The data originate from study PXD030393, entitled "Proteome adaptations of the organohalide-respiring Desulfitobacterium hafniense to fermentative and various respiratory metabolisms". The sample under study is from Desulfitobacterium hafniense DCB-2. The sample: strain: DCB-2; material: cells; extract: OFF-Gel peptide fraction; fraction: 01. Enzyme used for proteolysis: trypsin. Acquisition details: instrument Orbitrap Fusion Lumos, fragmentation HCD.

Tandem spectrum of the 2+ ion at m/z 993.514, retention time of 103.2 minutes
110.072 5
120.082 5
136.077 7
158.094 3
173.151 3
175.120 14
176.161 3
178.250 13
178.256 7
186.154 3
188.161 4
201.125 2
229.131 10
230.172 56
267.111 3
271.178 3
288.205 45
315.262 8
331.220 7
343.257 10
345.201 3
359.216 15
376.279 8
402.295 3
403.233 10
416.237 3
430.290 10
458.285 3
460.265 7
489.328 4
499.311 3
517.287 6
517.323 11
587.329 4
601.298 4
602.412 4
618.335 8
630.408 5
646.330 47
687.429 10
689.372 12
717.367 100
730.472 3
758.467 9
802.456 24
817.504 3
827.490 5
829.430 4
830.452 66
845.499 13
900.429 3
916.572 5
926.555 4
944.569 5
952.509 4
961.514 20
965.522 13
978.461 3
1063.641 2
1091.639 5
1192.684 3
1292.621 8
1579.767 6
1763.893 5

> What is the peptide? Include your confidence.
(tmt)-LSSLGASVFTEM(ox)DDLR
Assignment confidence: 0.99

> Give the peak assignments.
  120.082 imm(F)
  158.094 y1-NH3
  175.120 y1
  230.172 intact tag
  271.178 y2-NH3
  288.205 y2
  315.262 a1
  343.257 b1
  402.295 a2
  403.233 y3
  430.290 b2
  489.328 a3
  499.311 b3-H2O
  517.323 b3
  601.298 y5-CH4SO
  602.412 a4
  630.408 b4
  687.429 b5
  730.472 a6
  758.467 b6
  817.504 a7
  827.490 b7-H2O
  845.499 b7
  916.572 a8
  926.555 b8-H2O
  944.569 b8
  961.514 precursor-CH4SO++
  978.461 y8-CH4SO
  1063.641 a9
  1091.639 b9
  1192.684 b10
  1292.621 y12-CH4SO
  1579.767 y15-CH4SO